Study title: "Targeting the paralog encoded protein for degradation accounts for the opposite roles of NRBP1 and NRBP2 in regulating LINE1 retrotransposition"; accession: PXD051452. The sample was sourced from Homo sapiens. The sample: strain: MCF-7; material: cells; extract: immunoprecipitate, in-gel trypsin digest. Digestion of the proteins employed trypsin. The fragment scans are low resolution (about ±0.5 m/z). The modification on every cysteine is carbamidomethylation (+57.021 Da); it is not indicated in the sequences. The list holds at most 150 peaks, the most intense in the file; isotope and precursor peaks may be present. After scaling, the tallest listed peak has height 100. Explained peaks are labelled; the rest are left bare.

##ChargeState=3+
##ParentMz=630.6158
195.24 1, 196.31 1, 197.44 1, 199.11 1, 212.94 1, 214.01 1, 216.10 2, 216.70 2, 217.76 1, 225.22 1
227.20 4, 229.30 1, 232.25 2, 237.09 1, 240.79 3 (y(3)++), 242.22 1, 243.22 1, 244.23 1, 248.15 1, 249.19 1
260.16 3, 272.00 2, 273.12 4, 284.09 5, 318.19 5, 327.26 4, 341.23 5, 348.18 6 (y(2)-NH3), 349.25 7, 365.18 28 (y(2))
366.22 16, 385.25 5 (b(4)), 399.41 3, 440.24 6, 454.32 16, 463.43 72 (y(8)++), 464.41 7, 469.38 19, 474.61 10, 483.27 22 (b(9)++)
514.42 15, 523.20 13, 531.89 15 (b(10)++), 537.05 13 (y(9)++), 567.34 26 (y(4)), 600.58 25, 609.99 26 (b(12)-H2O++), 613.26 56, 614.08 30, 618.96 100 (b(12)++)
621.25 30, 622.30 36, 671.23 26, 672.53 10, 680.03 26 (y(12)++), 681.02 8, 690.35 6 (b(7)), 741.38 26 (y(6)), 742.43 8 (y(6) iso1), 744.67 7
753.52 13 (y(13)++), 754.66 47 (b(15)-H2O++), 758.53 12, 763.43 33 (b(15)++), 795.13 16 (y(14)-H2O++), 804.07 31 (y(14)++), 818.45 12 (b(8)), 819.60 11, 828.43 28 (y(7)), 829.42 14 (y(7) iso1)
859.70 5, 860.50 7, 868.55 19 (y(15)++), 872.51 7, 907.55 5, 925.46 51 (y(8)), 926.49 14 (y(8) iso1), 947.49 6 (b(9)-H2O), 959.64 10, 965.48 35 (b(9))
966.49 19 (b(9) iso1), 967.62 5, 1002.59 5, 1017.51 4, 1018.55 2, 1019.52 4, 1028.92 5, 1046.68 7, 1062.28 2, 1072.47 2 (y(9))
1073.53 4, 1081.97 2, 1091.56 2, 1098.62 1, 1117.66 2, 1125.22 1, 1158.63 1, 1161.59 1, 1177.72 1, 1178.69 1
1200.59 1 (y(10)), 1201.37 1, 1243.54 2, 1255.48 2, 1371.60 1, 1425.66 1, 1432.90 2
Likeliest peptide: GPETM[+15.9949]ASKFPSSSSDW[+3.9949]R, 90%
Calculated monoisotopic mass: 1888.8261 Da
Precursor mass error: -0.3 ppm
Explained intensity: 59%
Bond coverage: 13 of 16
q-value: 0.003
Source protein: Protein capicua homolog (CIC, Q96RK0)
Observed mass: 1888.826 Da